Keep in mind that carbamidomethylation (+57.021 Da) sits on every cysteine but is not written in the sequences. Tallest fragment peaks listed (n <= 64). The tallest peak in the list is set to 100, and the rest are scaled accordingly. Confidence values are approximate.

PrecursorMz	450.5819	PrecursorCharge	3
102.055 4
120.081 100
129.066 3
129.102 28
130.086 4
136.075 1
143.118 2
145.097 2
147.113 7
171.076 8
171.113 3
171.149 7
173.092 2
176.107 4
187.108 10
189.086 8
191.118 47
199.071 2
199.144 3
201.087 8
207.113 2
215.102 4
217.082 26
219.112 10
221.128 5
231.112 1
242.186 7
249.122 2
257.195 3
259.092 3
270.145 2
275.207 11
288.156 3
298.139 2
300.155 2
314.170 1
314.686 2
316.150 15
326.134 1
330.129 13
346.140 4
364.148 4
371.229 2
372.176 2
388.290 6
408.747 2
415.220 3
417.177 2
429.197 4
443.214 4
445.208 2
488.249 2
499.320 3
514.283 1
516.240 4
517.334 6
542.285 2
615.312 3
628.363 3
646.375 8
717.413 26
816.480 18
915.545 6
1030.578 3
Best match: AFTDVVAEELKK, probability 0.99
Mods: none
Formula: C61H100N14O20
Error: +0.0 ppm
Explained intensity: 93%
Cleavages seen: 10 of 11
Measured neutral mass: 1348.724 Da
Peak labels: 120.081 is imm. F, 191.118 is a2, 129.102 is y1-H2O, 217.082 is internal TD, 717.413 is y6, 816.480 is y7, 316.150 is internal TDV, 330.129 is internal AEE, 275.207 is y2, 219.112 is b2, 187.108 is internal DV-CO, 189.086 is internal TD-CO, 201.087 is internal AE, 646.375 is y5, 242.186 is internal LK, 147.113 is y1, 171.149 is internal VV-CO, 388.290 is y3, 517.334 is y4, 915.545 is y8, 221.128 is internal FT-CO, 215.102 is internal DV, 443.214 is internal AEEL, 130.086 is y1-NH3, 429.197 is internal VAEE, 346.140 is internal FTD-H2O, 364.148 is internal FTD, 516.240 is b5-H2O, 102.055 is imm. E, 1030.578 is y9, 259.092 is internal EE, 199.144 is internal VV, 171.113 is internal VA, 257.195 is y2-H2O, 499.320 is y4-H2O, 615.312 is b6-H2O, 628.363 is y5-H2O, 415.220 is internal TDVV, 298.139 is internal TDV-H2O, 417.177 is b4-H2O, 143.118 is internal VA-CO, 408.747 is y7^2, 249.122 is internal FT, 372.176 is internal EEL, 173.092 is internal AE-CO, 199.071 is internal TD-H2O, 314.686 is y5-H2O^2, 371.229 is internal ELK, 300.155 is internal VAE, 314.170 is internal DVV, 231.112 is internal FT-H2O

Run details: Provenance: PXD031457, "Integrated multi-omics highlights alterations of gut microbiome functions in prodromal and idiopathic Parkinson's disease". The sample: organism: human gut metagenome; material: feces; clinical group: idiopathic REM sleep behaviour disorder. The proteins were cleaved with trypsin. Tandem mass spectra were obtained on Q Exactive HF.